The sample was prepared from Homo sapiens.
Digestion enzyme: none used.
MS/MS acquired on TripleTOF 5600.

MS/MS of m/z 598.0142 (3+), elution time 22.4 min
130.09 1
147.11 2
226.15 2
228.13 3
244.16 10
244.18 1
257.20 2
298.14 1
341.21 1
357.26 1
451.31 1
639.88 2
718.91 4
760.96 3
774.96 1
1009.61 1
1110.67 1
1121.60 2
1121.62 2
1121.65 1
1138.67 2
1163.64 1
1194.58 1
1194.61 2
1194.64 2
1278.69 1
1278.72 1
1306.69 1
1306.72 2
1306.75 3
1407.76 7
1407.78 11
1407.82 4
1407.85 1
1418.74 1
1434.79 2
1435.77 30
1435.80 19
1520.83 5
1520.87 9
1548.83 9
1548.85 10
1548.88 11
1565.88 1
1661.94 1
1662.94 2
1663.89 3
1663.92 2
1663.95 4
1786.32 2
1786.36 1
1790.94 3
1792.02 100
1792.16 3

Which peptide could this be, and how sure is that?
LNLLRGWREPAELPK
Confidence: confident

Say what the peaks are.
130.09 y1-NH3+; 147.11 y1+; 228.13 b2+; 244.16 y2+; 1009.61 b8+; 1121.62 b9-NH3+; 1138.67 b9+; 1306.75 b11+; 1407.78 a12+; 1418.74 b12-NH3+; 1434.79 y12-NH3+; 1435.77 b12+; 1548.88 b13+; 1661.94 y14-NH3+; 1662.94 y14-NH3+ 13C; 1792.02 parent+

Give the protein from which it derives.
Napsin-A (NAPSA, O96009), residues 41 to 55.

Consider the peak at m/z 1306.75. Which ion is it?
The peak at m/z 1306.75 comes from b11+, that is, the first 11 residues (LNLLRGWREPA), charge 1+.